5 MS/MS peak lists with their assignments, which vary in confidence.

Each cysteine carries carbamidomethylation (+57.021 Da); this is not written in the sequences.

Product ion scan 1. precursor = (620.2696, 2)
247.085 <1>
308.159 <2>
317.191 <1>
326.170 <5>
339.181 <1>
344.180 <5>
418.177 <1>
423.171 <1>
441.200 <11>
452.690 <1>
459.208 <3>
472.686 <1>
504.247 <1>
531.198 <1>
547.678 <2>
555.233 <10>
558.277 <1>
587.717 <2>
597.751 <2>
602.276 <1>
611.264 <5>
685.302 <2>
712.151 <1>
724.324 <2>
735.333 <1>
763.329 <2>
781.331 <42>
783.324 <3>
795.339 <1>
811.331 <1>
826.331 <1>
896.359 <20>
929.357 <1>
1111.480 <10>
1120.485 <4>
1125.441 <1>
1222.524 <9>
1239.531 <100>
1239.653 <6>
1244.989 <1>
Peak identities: 326.170 -> b2-H2O; 344.180 -> b2; 441.200 -> b3-H2O; 459.208 -> b3; 555.233 -> y4; 611.264 -> precursor-H2O 2+; 685.302 -> b5; 781.331 -> y6; 896.359 -> y7; 1239.531 -> precursor
Hits:
* EK[+86.0368]DPEGCYR, about even

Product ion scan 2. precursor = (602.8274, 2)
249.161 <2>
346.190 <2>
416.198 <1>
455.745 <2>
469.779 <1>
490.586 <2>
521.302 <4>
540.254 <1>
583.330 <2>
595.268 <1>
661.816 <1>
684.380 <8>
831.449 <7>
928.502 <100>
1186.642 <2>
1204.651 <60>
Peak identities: 249.161 -> a2; 455.745 -> y7-H2O 2+; 521.302 -> y8 2+; 540.254 -> int. PFTHG; 583.330 -> y4; 684.380 -> y5; 831.449 -> y6; 928.502 -> y7; 1204.651 -> precursor
Hits:
* YIPFTHGK[+86.0368]R, highly likely

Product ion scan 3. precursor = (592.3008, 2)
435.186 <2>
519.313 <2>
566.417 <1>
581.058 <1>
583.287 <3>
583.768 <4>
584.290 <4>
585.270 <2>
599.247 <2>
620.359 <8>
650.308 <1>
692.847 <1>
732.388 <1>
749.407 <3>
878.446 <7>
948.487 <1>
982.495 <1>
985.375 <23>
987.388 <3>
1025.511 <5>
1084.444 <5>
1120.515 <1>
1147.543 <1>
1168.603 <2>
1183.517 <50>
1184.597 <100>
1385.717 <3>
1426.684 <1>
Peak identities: 435.186 -> b4; 519.313 -> y4; 583.287 -> precursor-H2O 2+; 620.359 -> y5; 749.407 -> y6; 878.446 -> y7; 1025.511 -> y8
Hits:
* SAFEETGK[+86.0368]TK, less likely
* SAFEETGKTK[+86.0368], less likely

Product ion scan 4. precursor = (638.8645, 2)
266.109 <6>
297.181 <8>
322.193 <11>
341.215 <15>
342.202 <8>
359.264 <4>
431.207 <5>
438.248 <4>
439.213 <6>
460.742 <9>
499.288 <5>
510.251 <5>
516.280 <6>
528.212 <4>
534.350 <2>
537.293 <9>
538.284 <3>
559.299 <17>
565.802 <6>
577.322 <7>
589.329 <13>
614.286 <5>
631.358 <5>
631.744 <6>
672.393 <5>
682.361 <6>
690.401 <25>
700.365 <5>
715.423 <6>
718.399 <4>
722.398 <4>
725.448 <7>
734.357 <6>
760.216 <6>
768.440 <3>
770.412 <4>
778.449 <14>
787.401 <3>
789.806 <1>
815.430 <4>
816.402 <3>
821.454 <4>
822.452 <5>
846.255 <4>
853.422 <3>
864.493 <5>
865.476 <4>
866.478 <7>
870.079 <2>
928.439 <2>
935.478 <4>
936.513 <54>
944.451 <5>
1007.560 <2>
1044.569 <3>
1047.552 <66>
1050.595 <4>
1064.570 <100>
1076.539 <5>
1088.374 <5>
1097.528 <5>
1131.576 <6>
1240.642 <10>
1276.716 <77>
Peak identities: 322.193 -> y2; 341.215 -> b3; 499.288 -> b5; 589.329 -> y9 2+; 778.449 -> y5; 865.476 -> y6; 936.513 -> y7; 1047.552 -> y8-NH3; 1064.570 -> y8; 1276.716 -> precursor
Hits:
* VIQASEK[+86.0368]LFR, more likely than not

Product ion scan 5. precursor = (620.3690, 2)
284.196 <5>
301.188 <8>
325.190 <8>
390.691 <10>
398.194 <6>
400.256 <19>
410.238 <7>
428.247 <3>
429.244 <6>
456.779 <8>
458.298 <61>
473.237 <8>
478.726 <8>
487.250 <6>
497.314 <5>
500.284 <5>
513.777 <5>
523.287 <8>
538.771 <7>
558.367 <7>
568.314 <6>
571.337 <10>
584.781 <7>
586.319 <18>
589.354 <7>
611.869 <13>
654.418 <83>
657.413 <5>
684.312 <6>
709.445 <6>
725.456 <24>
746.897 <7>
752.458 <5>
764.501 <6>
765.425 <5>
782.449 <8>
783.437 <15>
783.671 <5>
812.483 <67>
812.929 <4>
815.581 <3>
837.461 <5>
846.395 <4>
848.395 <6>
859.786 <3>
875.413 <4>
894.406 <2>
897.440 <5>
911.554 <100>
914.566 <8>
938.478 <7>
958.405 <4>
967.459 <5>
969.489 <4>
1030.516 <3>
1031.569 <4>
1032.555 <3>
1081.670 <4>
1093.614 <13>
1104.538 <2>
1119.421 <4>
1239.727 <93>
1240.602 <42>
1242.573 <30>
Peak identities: 400.256 -> a5; 410.238 -> b5-H2O; 428.247 -> b5; 458.298 -> y3; 568.314 -> b7-H2O; 586.319 -> b7; 654.418 -> y5; 725.456 -> y6; 782.449 -> b9; 812.483 -> y7; 911.554 -> y8; 1081.670 -> y10; 1093.614 -> b11; 1239.727 -> precursor
Hits:
* GTGIVSAPVPK[+86.0368]K, more likely than not
* GTGIVSAPVPKK[+86.0368], less likely

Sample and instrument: Species sampled: Mus musculus. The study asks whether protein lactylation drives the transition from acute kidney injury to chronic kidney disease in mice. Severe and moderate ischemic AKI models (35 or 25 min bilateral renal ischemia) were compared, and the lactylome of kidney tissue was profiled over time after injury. The proteins had been digested by trypsin. Instrument: timsTOF Pro. Fragments with a clear isotope pattern were recalculated as singly charged ions.